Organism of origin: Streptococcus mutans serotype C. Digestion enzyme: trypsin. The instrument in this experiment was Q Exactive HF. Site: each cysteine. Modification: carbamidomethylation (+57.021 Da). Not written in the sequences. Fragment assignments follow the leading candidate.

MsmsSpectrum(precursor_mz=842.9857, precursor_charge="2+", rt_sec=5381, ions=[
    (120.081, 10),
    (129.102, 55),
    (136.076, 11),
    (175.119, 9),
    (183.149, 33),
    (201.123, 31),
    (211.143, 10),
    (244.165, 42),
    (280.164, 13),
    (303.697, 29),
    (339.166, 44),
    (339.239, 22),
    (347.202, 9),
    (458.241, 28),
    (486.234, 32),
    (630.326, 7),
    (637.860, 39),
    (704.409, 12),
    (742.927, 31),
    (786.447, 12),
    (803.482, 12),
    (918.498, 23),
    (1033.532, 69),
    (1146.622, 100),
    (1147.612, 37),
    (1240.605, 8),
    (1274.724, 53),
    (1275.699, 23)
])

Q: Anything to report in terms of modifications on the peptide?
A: No.

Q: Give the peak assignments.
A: 175.119 -> y1, 183.149 -> internal PI-CO, 201.123 -> b2, 211.143 -> internal PI, 280.164 -> b3-H2O, 339.239 -> internal PIK, 347.202 -> y3, 637.860 -> y11++, 704.409 -> y6, 742.927 -> y13++, 786.447 -> y14++, 803.482 -> y7, 918.498 -> y8, 1033.532 -> y9, 1146.622 -> y10, 1274.724 -> y11

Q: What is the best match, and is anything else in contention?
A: ISPIKLDDVMLITAR
Reliability: very strong
Could also be: none close

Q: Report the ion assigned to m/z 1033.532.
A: Ion: y9. m/z: 1033.532. Corresponds to the last 9 residues (DDVMLITAR), charge 1+.

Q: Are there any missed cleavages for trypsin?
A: 1 found, after K5.

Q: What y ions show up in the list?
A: y1, y3, y6, y7, y8, y9, y10, y11, y13 and y14.